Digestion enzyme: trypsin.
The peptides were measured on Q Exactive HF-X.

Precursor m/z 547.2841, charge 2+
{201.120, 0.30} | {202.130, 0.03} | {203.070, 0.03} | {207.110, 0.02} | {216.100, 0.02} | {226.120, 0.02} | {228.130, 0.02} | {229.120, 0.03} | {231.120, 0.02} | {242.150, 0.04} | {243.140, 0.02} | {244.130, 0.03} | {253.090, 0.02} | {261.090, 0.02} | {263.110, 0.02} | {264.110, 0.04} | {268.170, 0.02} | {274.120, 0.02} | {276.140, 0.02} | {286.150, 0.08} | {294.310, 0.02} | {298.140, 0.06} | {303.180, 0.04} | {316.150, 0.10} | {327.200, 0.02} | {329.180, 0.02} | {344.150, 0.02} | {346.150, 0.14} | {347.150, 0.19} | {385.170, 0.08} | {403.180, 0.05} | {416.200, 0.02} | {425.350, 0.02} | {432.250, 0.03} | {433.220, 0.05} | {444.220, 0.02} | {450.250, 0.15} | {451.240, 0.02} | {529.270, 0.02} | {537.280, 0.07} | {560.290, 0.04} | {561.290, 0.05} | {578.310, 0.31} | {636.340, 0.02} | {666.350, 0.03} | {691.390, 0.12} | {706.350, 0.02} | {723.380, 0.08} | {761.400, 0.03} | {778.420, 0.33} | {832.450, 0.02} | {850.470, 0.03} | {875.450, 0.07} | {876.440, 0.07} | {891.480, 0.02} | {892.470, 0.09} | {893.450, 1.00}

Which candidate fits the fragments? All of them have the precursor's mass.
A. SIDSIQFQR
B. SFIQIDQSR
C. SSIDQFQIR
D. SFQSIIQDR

Candidate A.

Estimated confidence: very strong, 99%
Fragment annotation: y7 (893.450) | y6 (778.420) | y4 (578.310) | b2 (201.120) | y3 (450.250) | y5 (691.390) | b3 (316.150) | b4-18 (385.170) | y2-17 (286.150) | y7-18 (875.450) | b3-18 (298.140) | b4 (403.180) | y3-17 (433.220) | IQ internal (242.150) | y2 (303.180) | ID internal (229.120) | y6-17 (761.400) | SIQ internal (329.180)